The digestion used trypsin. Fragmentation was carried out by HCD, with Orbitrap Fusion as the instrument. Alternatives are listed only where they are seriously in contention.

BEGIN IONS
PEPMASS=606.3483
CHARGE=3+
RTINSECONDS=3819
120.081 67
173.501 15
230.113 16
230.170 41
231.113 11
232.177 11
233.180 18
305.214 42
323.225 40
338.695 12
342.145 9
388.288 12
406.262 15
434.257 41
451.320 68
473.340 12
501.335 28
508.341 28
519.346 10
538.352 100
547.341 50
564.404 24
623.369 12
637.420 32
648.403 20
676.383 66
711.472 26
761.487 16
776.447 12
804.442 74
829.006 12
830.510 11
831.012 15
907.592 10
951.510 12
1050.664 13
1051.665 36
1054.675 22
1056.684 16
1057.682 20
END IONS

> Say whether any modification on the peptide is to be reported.
Yes - a TMTpro tag on the N-terminus and a TMTpro tag on K10.

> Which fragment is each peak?
imm F at 120.081, int(TQ) at 230.113, tag ion at 305.214, a1 at 406.262, b1 at 434.257, y1 at 451.320, a2 at 519.346, y2 at 538.352, b2 at 547.341, y3 at 637.420, b3 at 676.383, a4 at 776.447, b4 at 804.442, b5 at 951.510

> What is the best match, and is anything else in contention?
[+304.2071]-ELEQFTQVSK[+304.2071]
Estimated probability: 0.99

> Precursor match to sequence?
From the calculated m/z, 606.3482, an error of +0.2 ppm follows.

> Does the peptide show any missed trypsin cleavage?
None were missed.